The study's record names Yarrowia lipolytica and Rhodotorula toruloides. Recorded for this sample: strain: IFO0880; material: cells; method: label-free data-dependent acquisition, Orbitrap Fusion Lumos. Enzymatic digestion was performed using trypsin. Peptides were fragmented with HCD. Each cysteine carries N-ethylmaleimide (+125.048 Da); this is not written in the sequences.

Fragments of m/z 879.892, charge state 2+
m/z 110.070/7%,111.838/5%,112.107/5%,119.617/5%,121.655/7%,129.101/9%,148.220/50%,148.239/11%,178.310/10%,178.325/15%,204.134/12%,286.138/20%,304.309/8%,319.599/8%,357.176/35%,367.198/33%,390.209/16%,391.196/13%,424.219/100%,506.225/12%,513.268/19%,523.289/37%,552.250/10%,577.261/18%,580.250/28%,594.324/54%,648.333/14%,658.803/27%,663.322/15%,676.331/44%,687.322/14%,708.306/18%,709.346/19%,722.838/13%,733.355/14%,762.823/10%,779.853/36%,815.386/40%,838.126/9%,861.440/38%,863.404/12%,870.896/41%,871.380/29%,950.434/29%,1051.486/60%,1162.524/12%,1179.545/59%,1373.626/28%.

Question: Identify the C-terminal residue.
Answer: Arginine (R)

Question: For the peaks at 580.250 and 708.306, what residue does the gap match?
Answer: Taking the difference yields 128.056, in agreement with glutamine (Q), residue mass 128.059.

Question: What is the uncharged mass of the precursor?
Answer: The neutral mass is 1757.769 Da, from (m/z − 1.00728) × 2.

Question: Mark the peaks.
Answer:
- immonium H, 110.07
- y4, 390.21
- b6, 580.25
- y12(2+), 658.80
- y6, 663.32
- y13(2+), 687.32
- b7, 708.31
- y14(2+), 722.84
- y15(2+), 779.85
- y8, 863.40
- parent-H2O(2+), 870.90
- parent-NH3(2+), 871.38
- y9, 950.43
- y10, 1051.49
- y11-NH3, 1162.52
- y11, 1179.55
- y13, 1373.63

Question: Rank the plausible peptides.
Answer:
- AENAGHQTSAESWGTGR: 0.99

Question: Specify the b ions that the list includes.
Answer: b6 and b7.